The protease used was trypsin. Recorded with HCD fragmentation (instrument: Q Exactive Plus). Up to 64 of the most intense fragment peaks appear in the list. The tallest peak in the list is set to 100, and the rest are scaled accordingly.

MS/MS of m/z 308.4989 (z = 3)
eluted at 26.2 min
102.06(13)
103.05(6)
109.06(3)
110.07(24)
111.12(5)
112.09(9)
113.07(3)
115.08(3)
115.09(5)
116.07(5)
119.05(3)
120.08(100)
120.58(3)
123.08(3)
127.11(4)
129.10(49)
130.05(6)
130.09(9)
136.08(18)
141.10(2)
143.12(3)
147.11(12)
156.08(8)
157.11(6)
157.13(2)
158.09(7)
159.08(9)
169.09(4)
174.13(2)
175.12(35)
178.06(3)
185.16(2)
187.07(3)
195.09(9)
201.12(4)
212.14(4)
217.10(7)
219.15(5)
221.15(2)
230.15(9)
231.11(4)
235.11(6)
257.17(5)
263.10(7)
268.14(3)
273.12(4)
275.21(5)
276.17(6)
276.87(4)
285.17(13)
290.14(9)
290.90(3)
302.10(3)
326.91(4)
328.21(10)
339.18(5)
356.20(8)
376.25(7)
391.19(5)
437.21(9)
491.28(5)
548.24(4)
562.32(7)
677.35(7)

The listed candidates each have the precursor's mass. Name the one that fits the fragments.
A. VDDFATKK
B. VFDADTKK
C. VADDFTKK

B, VFDADTKK.

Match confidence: 0.99
Peak annotations: immonium F (120.08) | y1-H2O (129.10) | y1-NH3 (130.09) | y1 (147.11) | a2 (219.15) | y2 (275.21) | internal DAD (302.10) | y6++ (339.18) | y3 (376.25) | y4 (491.28) | y5 (562.32) | y6 (677.35)